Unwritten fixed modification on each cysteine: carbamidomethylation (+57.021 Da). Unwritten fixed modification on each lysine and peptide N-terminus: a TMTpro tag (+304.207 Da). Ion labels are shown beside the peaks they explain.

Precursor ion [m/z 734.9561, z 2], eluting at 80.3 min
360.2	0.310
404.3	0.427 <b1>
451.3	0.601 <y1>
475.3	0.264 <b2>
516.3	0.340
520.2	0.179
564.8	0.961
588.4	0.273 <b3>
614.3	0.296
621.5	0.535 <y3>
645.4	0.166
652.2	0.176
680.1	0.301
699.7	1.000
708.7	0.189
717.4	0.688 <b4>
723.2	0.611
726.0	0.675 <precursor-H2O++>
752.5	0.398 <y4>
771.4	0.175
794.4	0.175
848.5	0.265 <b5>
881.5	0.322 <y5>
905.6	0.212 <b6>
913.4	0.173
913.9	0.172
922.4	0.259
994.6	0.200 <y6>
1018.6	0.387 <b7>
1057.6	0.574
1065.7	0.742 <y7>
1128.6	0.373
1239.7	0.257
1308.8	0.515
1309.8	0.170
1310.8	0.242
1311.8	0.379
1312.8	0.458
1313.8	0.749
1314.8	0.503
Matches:
#1 VALEMGLK (99%)
Theoretical neutral mass: 1467.8980 Da | Cleavages seen: 7 of 7 | Protein: Iron(III) dicitrate transport system, periplasmic iron-binding protein FecB (KY5_3421, A0A291Q9R6) | Location: 232-239 | Observed mass: 1467.898 Da | Residues the ladder does not order: none

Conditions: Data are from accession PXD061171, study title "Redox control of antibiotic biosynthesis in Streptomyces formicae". Organism(s): Streptomyces formicae. Sample conditions: material: whole-cell biomass; medium: SFM agar; time: 5 days growth. Digest: trypsin. Mass spectrometer: Orbitrap Eclipse. Fragmentation method: CID. Fragment tolerance: 0.5 m/z.